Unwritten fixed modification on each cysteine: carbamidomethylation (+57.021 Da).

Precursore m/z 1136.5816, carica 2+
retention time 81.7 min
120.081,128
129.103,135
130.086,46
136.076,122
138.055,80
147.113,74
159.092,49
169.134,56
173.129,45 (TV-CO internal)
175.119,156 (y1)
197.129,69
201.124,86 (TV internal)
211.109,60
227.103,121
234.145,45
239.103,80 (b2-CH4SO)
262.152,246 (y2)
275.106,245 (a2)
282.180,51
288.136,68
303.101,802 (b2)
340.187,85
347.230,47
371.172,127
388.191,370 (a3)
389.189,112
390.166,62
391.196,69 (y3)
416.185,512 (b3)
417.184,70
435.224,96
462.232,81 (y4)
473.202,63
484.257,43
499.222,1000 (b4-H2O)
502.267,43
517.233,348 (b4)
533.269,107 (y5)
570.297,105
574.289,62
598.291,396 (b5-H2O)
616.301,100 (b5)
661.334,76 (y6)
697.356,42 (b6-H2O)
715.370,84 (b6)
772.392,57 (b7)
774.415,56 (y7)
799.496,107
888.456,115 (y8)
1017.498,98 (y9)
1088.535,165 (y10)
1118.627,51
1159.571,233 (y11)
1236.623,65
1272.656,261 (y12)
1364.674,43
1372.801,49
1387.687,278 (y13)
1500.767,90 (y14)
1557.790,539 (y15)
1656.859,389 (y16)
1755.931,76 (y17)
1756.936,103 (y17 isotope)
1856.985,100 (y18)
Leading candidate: (+26.02)-M(+15.99)ELTVVGIDIAAENLQAAESR (confidence 90%)
Calculated mass: 2271.1417 Da
Error: +3.1 ppm
Matched intensity: 76%
Bond coverage: 19 of 20
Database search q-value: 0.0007
Precursor neutral mass: 2271.149 Da
Order not shown by the fragments: M1-E2

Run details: Material from Treponema denticola ATCC 35405 was analysed. Sample conditions: strain: ATCC 35405. For digestion, trypsin was used. Mass spectrometer Q Exactive, fragmentation HCD.